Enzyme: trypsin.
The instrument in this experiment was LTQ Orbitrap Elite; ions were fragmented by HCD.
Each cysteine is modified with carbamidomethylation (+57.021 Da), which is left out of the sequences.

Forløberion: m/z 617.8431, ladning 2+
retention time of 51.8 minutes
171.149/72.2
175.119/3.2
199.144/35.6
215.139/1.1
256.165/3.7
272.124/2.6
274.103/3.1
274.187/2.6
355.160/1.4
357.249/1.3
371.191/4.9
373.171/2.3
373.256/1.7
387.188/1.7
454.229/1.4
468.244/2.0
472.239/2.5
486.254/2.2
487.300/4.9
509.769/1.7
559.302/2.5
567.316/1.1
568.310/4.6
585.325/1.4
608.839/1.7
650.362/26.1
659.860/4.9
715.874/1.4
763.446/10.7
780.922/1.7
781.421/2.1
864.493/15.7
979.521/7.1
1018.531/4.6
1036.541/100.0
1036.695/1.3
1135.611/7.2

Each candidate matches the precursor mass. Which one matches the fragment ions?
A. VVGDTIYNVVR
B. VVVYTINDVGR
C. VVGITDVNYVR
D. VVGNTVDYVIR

Answer: A

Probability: 0.99
Annotated peaks:
171.15,a2+
175.12,y1+
199.14,b2+
215.14,internal-TI
256.17,b3+
272.12,internal-VGD
274.10,internal-GDT
274.19,y2+
371.19,b4+
373.17,internal-VGDT
373.26,y3+
387.19,internal-GDTI
454.23,b5-H2O+
472.24,b5+
487.30,y4+
509.77,y9-H2O++
559.30,y10-H2O++
567.32,b6-H2O+
568.31,y10++
585.33,b6+
608.84,precursor-H2O++
650.36,y5+
763.45,y6+
864.49,y7+
979.52,y8+
1018.53,y9-H2O+
1036.54,y9+
1135.61,y10+